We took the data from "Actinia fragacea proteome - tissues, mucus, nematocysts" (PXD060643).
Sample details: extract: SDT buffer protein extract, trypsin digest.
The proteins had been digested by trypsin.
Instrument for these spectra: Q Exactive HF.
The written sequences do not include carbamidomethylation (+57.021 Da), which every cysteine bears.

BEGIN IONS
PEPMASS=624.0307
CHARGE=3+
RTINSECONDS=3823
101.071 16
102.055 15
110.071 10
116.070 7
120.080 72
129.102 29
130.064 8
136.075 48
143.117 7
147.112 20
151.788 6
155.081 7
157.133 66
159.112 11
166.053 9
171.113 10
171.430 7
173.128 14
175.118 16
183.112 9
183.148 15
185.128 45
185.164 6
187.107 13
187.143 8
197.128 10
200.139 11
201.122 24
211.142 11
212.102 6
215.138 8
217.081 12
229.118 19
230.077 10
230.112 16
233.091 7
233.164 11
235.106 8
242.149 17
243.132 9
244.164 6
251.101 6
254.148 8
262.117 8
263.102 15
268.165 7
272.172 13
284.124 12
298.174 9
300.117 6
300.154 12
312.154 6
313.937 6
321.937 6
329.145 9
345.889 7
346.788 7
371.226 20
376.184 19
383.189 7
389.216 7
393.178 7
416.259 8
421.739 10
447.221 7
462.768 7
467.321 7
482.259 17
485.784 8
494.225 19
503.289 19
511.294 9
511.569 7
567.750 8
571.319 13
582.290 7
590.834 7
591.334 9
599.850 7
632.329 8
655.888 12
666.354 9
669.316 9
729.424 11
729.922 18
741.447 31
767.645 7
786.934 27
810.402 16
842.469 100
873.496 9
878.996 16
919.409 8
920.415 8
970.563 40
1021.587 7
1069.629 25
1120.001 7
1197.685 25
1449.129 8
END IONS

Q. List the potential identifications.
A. LALDFIQVKPISEQLR, probability 0.98

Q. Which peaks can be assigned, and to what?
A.
  842.469 y7
  120.080 imm. F
  157.133 a2
  185.128 b2
  970.563 y8
  786.934 y13(2+)
  1069.629 y9
  1197.685 y10
  376.184 internal LDF
  729.922 y12(2+) isotope
  878.996 y15(2+)
  101.071 imm. Q
  175.118 y1
  102.055 imm. E
  300.154 internal ALD
  655.888 y11(2+)
  729.424 y12(2+)
  421.739 y7(2+)
  298.174 internal PIS
  591.334 y10-17(2+) isotope
  632.329 y5
  416.259 y3
  485.784 y8(2+)
  389.216 internal FIQ
  447.221 internal ALDF
  590.834 y10-17(2+)

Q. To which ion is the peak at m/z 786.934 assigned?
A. m/z: 786.934 | Ion: y13(2+) | Description: the last 13 residues (DFIQVKPISEQLR), charge 2+

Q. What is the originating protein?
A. Structural maintenance of chromosomes protein (LOC116286877, A0A6P8H0W8, Actinia tenebrosa), residues 568 to 583.

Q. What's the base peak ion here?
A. m/z 842.469 corresponds to y7, i.e. the last 7 residues (PISEQLR), charge 1+.